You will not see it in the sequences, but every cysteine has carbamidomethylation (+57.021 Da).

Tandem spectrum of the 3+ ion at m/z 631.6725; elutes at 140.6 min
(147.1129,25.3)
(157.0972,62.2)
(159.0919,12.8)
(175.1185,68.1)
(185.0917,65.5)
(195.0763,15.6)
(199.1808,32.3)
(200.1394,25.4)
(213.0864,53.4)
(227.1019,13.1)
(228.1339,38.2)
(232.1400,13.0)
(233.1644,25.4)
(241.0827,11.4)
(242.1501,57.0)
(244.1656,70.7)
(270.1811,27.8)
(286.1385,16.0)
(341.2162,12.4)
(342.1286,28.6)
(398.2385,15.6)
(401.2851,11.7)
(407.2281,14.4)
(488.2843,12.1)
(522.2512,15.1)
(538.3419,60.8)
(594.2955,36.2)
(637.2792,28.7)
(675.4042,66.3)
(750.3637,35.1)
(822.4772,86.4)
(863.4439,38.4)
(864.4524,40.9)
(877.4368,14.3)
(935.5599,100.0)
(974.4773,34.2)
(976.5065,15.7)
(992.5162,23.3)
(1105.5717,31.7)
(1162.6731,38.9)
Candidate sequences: {"DPEEFLNILFHHILR": "confident"}
PTMs: none
Formula: C89H133N23O23
Precursor mass error: +0.6 ppm
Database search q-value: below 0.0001
Protein match: Ubiquitin carboxyl-terminal hydrolase CYLD (CYLD, Q9NQC7)
Residues: 681-695
Taxon: Homo sapiens
Measured neutral mass: 1891.996 Da
Order not fixed by the main ion series: D1-P2, E4-L6, N7-I8
Peak annotations:
m/z 175.1185: y1 +R
m/z 401.2851: y3 +IL
m/z 538.3419: y4 +H
m/z 675.4042: y5 +H
m/z 822.4772: y6 +F
m/z 935.5599: y7 +L
m/z 1162.6731: y9 +NI
m/z 213.0864: b2 +DP
m/z 342.1286: b3 +E
m/z 195.0763: b2-H2O
m/z 185.0917: a2
m/z 200.1394: int(LN-CO)
m/z 227.1019: int(PE)
m/z 228.1339: int(LN)
m/z 341.2162: int(LNI)
m/z 488.2843: int(FLNI)

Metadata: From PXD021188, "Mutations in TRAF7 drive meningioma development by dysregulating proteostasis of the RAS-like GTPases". The sample was obtained from Homo sapiens. Sample conditions: material: primary meningeal cells; extract: tryptic digest, total proteome. Digestion enzyme: trypsin. Data were collected on Q Exactive HF.